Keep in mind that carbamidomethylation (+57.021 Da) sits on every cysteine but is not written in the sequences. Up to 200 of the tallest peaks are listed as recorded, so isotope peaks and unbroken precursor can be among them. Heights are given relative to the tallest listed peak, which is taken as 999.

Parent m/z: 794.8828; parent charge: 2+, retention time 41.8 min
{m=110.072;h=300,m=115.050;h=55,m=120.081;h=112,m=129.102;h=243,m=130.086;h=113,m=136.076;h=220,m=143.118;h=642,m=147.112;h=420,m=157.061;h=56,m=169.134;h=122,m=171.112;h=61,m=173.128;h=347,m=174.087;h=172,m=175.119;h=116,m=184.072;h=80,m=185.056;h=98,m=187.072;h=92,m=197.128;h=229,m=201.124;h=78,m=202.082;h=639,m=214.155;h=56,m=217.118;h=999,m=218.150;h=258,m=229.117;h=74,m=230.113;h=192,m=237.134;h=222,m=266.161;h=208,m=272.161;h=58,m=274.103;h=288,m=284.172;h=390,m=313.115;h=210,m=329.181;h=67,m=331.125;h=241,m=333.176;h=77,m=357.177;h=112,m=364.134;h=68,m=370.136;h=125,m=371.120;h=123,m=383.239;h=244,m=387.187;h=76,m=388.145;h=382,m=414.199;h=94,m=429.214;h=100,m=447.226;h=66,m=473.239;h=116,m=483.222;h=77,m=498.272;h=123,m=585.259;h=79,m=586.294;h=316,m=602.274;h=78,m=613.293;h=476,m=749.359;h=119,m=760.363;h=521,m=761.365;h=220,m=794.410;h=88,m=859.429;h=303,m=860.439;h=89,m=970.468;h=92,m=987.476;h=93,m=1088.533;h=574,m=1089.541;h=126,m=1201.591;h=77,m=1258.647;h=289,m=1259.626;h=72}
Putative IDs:
#1 NSEGLTQVFN(deam)DVHK, 99%
Formula: C68H105N19O25
Theoretical neutral mass: 1587.7529 Da
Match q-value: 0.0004
From protein: N-acetylneuraminate epimerase (nanM, Q8X554)
Location: 96-109
Precursor neutral mass: 1587.751 Da
Residues whose order the peaks leave open: N1-S2
What each peak is: GL-CO internal = 143.118 | b2 = 202.082 | y9 = 1088.533 | y6 = 760.363 | y5 = 613.293 | y1 = 147.112 | y2 = 284.172 | b4 = 388.145 | y7 = 859.429 | immonium H = 110.072 | y11 = 1258.647 | SEG internal = 274.103 | y3 = 383.239 | y1-H2O = 129.102 | b3 = 331.125 | VH internal = 237.134 | y6+i = 761.365 | b3-H2O = 313.115 | y2-H2O = 266.161 | TQ internal = 230.113 | a2 = 174.087 | y9+i = 1089.541 | b4-H2O = 370.136 | y4 = 498.272 | b4-NH3 = 371.120 | y1-NH3 = 130.086 | immonium F = 120.081 | b2-NH3 = 185.056 | y8-NH3 = 970.468 | EG internal = 187.072 | y7+i = 860.439 | b2-H2O = 184.072 | b6 = 602.274 | b5-H2O = 483.222 | SEGL internal = 387.187 | TQV internal = 329.181 | GL internal = 171.112 | GLT internal = 272.161

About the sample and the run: The material is from Escherichia coli. The study compares the proteome and transcriptome of Escherichia coli grown at 37°C and at febrile 42°C to explain why motility drops at high temperature. Proteomes were measured by data-independent acquisition, with a project-specific spectral library built from a pooled peptide sample split into high-pH fractions. Enzyme: trypsin. Analysis was carried out on Q Exactive.